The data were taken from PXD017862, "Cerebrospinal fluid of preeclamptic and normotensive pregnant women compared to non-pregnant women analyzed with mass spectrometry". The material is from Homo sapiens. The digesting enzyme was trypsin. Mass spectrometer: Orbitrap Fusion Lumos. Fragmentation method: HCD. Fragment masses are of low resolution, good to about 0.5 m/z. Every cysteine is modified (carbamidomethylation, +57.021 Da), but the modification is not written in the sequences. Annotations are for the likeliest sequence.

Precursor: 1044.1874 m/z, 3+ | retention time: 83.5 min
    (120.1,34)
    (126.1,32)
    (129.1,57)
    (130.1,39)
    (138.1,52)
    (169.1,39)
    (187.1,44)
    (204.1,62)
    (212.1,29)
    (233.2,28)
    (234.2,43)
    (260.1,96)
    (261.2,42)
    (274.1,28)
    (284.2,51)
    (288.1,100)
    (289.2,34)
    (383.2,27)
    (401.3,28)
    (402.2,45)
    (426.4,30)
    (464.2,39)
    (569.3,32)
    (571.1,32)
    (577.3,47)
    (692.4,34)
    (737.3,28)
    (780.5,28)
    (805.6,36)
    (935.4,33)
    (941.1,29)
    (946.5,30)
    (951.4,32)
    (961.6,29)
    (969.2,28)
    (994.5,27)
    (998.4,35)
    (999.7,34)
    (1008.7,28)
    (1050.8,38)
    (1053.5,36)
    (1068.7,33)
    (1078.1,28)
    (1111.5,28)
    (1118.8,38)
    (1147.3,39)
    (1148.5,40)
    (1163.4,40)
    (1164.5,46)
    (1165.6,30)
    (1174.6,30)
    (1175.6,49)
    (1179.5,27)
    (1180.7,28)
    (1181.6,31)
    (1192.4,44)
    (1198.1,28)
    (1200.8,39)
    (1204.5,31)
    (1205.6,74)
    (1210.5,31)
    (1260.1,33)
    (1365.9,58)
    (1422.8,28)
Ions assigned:
234.2	y2 +SK
464.2	y4 +TE
577.3	y5 +L
692.4	y6 +D
805.6	y7 +I
1204.5	y11
951.4	y17++
1068.7	y19++ +FS
1174.6	y21++ +LV
1260.1	y23++ +GL
288.1	b2 +TW
402.2	b3 +N
1163.4	b21++
260.1	a2
120.1	imm F
Proposed sequence: TWNPNGLLVFSHFADNLGNVEIDLTESK
Assignment confidence: 0.99
Could also be: none close
Mods: none
Chemical formula: C141H212N36O45
Theoretical neutral mass: 3129.5407 Da
Precursor error: -0.1 ppm
Matched intensity: 27%
Bond coverage: 12 of 27
Protein match: Contactin-associated protein-like 2 (CNTNAP2, Q9UHC6)
Organism: Homo sapiens
Observed mass: 3129.540 Da